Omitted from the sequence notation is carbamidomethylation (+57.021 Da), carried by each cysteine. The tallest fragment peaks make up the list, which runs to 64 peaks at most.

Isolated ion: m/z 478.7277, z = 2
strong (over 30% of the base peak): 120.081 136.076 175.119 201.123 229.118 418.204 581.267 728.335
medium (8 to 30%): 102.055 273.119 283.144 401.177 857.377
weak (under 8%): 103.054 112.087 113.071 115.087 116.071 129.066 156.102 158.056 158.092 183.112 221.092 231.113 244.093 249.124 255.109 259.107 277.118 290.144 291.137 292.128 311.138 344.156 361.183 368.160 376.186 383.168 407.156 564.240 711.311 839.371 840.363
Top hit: VEFYGADR
Probability correct: 99%
PTMs: none; Molecular formula: C43H61N11O14; Intensity explained: 96%; Protein match: Chlorophyll a-b binding protein, chloroplastic (D9Q98_002614, A0A9D4YZI8); Location: 30-37; Protein's organism: Chlorella vulgaris; Observed mass: 955.441 Da; Cleavage: one end was not made by the enzyme
Peaks accounted for: 102.055 [immonium E], 112.087 [immonium R-NH3], 120.081 [immonium F], 129.066 [int(GA)], 136.076 [immonium Y], 158.092 [y1-NH3], 175.119 [y1], 201.123 [a2], 221.092 [int(YG)], 229.118 [b2], 244.093 [int(GAD)], 249.124 [int(EF-CO)], 259.107 [int(EF-H2O)], 273.119 [y2-NH3], 277.118 [int(EF)], 283.144 [int(FY-CO)], 290.144 [y2], 291.137 [y5^2+], 292.128 [int(YGA)], 311.138 [int(FY)], 344.156 [y3-NH3], 361.183 [y3], 368.160 [int(FYG)], 376.186 [b3], 401.177 [y4-NH3], 407.156 [int(YGAD)], 418.204 [y4], 564.240 [y5-NH3], 581.267 [y5], 711.311 [y6-NH3], 728.335 [y6], 839.371 [y7-H2O], 857.377 [y7]

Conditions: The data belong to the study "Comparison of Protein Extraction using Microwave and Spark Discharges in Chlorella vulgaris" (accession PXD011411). Origin (species): Chlorella vulgaris. Pellets bead-homogenised in TRIS/NaCl/TCEP buffer with CHAPS rinse; acetone precipitation, TCEP reduction, iodoacetamide alkylation, trypsin digestion, C18 stage-tip desalting; nano-LC reversed-phase C18 245 min gradient on Q Exactive, DDA Top10 HCD, label-free. Sample details: material: whole cells; treatment: spark discharge; extract: pellet; time: directly processed. Protein digestion was performed with trypsin. Precursors were fragmented using HCD; instrument: Q Exactive.